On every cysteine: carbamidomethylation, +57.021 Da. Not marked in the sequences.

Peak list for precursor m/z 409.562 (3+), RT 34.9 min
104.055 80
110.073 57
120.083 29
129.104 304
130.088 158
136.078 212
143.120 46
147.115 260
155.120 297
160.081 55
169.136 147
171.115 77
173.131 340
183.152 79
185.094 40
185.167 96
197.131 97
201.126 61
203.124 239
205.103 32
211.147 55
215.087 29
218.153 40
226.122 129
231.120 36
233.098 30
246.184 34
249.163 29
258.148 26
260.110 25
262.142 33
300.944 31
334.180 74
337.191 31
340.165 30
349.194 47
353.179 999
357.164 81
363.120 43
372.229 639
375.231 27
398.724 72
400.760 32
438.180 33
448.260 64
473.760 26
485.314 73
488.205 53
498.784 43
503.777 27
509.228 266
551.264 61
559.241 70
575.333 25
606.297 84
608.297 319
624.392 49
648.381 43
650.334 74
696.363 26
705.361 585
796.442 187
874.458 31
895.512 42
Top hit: VMTVGDHQLVK
Probability correct: 0.99
PTMs: none | Molecular formula: C53H91N15O16S | Theoretical neutral mass: 1225.6489 Da | Cleavages seen: 6 of 10 | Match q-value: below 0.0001 | Source protein: Glyceraldehyde-3-phosphate dehydrogenase (gap, A0A2R7ZY66) | Position in protein: 298-308 | Taxon: Carnobacterium divergens | Observed mass: 1225.664 Da
Explained peaks: immonium M at 104.055, immonium H at 110.073, y1-H2O at 129.104, y1-NH3 at 130.088, y1 at 147.115, a2 at 203.124, b2 at 231.120, y2 at 246.184, y7 2+ at 398.724, y8 2+ at 448.260, y9 2+ at 498.784, y5 at 624.392, y7 at 796.442, y8 at 895.512

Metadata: Sample details: material: bacterial cells; medium: meat simulation medium; time: exponential growth phase. Proteins were digested with trypsin. MS/MS on Q Exactive HF-X, fragmentation by HCD.